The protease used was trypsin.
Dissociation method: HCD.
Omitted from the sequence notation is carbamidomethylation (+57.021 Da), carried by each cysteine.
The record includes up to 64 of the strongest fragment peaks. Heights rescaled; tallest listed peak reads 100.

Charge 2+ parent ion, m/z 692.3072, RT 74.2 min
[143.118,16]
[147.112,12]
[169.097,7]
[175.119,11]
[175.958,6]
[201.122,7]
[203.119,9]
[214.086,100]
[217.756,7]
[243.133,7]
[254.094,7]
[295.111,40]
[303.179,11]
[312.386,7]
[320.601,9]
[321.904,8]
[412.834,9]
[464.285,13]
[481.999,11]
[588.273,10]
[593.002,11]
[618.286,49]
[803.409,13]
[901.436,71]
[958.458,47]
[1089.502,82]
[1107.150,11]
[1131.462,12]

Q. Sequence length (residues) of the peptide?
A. It contains 12 residues.

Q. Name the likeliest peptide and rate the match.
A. FM(ox)MGPSVGEEQR
Posterior probability: 0.99

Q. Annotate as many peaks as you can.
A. 175.12: y1; 295.11: b2; 303.18: y2; 618.29: y5; 901.44: y8; 958.46: y9; 1089.50: y10

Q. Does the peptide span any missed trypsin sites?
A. Missed cleavages: none.

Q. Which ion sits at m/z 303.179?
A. It is y2 at m/z 303.179: the last 2 residues (QR), charge 1+.

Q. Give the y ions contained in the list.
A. y1, y2, y5, y8, y9 and y10.

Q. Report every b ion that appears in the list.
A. b2.